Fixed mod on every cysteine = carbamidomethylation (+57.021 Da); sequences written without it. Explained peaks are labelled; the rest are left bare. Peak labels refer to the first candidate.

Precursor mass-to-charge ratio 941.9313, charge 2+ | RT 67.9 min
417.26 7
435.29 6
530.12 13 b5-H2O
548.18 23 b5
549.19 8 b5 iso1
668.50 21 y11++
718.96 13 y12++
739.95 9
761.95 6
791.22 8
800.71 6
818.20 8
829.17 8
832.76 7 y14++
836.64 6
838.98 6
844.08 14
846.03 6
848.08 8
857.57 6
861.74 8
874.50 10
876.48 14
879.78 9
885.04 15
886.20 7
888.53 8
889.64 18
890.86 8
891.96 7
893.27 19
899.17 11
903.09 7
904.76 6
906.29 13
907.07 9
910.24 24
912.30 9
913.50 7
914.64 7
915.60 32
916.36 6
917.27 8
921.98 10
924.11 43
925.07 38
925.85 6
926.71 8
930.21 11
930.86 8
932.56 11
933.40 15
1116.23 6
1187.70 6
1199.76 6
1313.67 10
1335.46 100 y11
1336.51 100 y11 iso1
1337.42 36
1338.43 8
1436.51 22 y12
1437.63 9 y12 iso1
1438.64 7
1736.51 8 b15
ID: FADLTPEEQEQM[Oxidation]MGLK (confidence 50%) / FADLTPEEQEQMM[Oxidation]GLK (confidence 40%)
The peaks do not settle the modification site.
Protein: Seminal fluid protein (A0A220K8K6)
Position in protein: 87-102
Neutral mass: 1881.848 Da

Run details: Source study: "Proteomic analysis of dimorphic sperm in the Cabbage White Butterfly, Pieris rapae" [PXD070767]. The analysed material came from Pieris rapae rapae. Recorded for this sample: health: wild-caught adult male. Peptides were generated by digestion with trypsin. Fragmentation: CID; instrument: Orbitrap Fusion Lumos. Fragments were measured at unit resolution, so match them within 0.5 m/z.